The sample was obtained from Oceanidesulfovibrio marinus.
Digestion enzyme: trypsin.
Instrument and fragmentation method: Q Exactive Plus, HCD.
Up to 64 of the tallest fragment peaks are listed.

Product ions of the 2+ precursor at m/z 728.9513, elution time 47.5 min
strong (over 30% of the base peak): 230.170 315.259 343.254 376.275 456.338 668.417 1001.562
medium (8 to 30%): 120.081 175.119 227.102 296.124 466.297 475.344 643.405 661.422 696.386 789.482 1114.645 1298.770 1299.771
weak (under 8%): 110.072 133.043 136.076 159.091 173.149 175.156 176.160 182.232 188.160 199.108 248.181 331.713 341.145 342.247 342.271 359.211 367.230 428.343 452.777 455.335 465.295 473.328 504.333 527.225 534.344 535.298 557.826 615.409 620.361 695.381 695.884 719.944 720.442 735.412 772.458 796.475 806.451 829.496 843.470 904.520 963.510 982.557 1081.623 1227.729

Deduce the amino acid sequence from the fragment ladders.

The neutral mass is 1455.888 Da for the 2+ precursor at m/z 728.9513.

y ions, from the C-terminus, starting at water plus a proton (19.018):
y1 376.275: +357.257 = K(+229.16)
y2 475.344: +99.069 = V
y3 661.422: +186.078 = W
y4 789.482: +128.060 = Q
y6 1001.562: +212.080 = possibly D + P (order not shown)
y7 1114.645: +113.083 = L/I
From the final y ion to the whole peptide (MH+): 342.25 = L/I with the terminal +229.16

We read the b series from the N-terminus, starting from a proton (1.007):
b1 343.254: +342.247 = L/I with the terminal +229.16
b2 456.338: +113.084 = L/I
b4 668.417: +212.079 = possibly D + P (order not shown)
b5 796.475: +128.058 = Q
b6 982.557: +186.082 = W
b7 1081.623: +99.066 = V
What remains between the final b ion and the whole peptide (MH+, less water)? 357.26 = K(+229.16)

From these steps alone: (+229.16)-LL[212.079 Da]QWVK(+229.16). L stands for leucine or isoleucine, which have the same mass.

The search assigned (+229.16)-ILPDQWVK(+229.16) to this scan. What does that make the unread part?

The gap of 212.079 is PD, calculated 212.080.
Peptide mass: 1455.886 Da (calculated).

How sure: 99%
Ions assigned: y1 = 376.28, y2 = 475.34, y3 = 661.42, y4 = 789.48, y6 = 1001.56, y7 = 1114.65, y7++ = 557.83, b1 = 343.25, b2 = 456.34, b4 = 668.42, b5 = 796.48, b6 = 982.56, b7 = 1081.62, y4-NH3 = 772.46, a1 = 315.26, a2 = 428.34, precursor-H2O++ = 719.94, precursor-NH3++ = 720.44, internal PDQ = 341.15, internal PDQW = 527.23, immonium W = 159.09, whole tag = 230.17